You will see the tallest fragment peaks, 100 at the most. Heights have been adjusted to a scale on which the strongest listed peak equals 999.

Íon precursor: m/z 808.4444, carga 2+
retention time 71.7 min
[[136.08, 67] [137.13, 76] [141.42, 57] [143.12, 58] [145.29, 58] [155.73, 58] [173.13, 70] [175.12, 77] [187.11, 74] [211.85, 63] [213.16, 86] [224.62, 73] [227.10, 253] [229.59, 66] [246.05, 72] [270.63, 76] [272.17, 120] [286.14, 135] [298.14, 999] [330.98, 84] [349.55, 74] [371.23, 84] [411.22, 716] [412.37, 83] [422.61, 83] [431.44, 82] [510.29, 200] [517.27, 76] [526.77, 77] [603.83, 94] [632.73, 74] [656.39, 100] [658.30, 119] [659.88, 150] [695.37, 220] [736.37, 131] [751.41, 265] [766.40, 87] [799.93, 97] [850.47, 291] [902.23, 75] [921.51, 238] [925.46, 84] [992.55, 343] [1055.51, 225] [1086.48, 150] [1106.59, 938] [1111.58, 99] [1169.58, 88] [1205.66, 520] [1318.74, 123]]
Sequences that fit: {"[+27.9949]-TPALVNAAVTYSKPR": "fairly high, 85%"}
Chemical formula: C72H118N20O22
Monoisotopic mass: 1614.8730 Da
Precursor mass error: +0.8 ppm
Bonds covered: 10 of 14
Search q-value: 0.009
Observed mass: 1614.874 Da
Order not shown by the fragments: T1-P2, T10-K13
Fragment annotation: 136.08 = Imm-Y; 175.12 = y(1); 213.16 = internal LV; 227.10 = b(2); 272.17 = y(2); 298.14 = b(3); 411.22 = b(4); 510.29 = b(5); 659.88 = y(12)++; 695.37 = b(7); 751.41 = y(6); 766.40 = b(8); 850.47 = y(7); 921.51 = y(8); 992.55 = y(9); 1106.59 = y(10); 1111.58 = b(11)-H2O; 1205.66 = y(11); 1318.74 = y(12)

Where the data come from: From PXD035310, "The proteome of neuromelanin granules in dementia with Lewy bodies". This sample is of Homo sapiens origin. The enzyme used for digestion was trypsin. The fragmentation method was HCD, and the measurements were made on Orbitrap Fusion Lumos.